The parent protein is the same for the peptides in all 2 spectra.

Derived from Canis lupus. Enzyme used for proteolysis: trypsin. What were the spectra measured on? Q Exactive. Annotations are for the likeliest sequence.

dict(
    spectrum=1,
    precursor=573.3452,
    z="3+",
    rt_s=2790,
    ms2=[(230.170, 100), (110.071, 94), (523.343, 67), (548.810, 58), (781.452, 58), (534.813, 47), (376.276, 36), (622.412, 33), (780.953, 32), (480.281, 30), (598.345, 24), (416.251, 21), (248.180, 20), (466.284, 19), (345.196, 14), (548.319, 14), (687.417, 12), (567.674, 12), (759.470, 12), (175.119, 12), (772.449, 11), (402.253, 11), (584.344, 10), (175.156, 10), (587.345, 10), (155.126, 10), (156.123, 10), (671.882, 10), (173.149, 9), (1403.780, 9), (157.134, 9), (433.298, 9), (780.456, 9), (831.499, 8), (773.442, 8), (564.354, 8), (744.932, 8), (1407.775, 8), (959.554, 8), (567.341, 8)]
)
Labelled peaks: {"110.071": "imm(H)", "230.170": "tag ion", "345.196": "b1", "376.276": "y1", "416.251": "b3^2+", "480.281": "b4^2+", "523.343": "y2", "548.810": "b5^2+", "567.341": "precursor-H2O^3+", "567.674": "precursor-NH3^3+", "598.345": "b6^2+", "622.412": "y3", "671.882": "b7^2+", "687.417": "y7^2+", "759.470": "y4", "831.499": "b3", "959.554": "b4"}
Proposed peptides:
  (tmt)-DK(tmt)EQHVFK(tmt) [99%]

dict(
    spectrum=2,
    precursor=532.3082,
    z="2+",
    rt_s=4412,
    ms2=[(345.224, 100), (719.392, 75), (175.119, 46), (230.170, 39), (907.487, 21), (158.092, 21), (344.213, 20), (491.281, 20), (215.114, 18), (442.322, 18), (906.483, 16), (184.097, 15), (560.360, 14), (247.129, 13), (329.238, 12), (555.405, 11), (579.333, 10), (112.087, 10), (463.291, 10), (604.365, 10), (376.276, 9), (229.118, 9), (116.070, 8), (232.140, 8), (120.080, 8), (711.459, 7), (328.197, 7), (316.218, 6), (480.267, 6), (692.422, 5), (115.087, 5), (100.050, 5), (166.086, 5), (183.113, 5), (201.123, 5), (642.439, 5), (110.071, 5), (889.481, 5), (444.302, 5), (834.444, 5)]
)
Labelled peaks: {"112.087": "imm(R-NH3)", "120.080": "imm(F)", "158.092": "y1-NH3", "175.119": "y1", "201.123": "internal-LD-CO", "215.114": "y2-NH3", "229.118": "internal-LD", "230.170": "tag ion", "232.140": "y2", "316.218": "a1", "328.197": "y3-NH3", "344.213": "b1", "345.224": "y3", "463.291": "a2", "491.281": "b2", "604.365": "b3", "719.392": "b4"}
Proposed peptides:
  (tmt)-NFLDIGR [99%]

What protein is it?
Complement factor B (CFB, A0A8C0RS56).

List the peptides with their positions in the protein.
NFLDIGR (437-443), DKEQHVFK (477-484).

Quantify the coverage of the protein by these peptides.
15 of 797 residues; coverage 2%.